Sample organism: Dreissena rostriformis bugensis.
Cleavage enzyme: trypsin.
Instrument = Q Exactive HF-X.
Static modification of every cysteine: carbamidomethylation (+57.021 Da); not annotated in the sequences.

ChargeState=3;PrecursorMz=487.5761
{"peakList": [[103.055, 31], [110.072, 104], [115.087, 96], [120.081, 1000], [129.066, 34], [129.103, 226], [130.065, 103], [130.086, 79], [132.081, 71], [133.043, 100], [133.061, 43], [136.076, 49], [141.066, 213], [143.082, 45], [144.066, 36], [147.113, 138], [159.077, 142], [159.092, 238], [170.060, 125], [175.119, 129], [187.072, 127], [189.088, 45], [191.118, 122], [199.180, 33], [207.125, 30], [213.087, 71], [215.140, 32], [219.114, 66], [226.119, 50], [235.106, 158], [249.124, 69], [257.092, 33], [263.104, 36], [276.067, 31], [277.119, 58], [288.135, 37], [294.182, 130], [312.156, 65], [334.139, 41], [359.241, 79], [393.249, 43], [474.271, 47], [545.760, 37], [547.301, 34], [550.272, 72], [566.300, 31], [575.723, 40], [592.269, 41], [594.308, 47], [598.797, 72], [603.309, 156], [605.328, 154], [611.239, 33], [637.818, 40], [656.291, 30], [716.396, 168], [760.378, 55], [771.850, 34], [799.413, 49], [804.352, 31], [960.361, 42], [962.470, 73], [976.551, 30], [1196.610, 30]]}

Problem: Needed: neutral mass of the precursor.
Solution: 1459.706 Da, calculated as (m/z − 1.00728) × 3.

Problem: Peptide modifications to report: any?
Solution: No, none.

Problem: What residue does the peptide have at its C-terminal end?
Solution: Arginine, R.

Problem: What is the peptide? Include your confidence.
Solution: WSGGDNKLEDLAR (99%)

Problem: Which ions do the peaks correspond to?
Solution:
- y1, 175.119
- y3, 359.241
- y4, 474.271
- y5, 603.309
- y6, 716.396
- y11^2+, 594.308
- y12^2+, 637.818
- imm W, 159.092

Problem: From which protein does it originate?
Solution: Cilia- and flagella-associated protein 45 (DPMN_193843, A0A9D3Y6I8, Dreissena polymorpha), residues 56 to 68.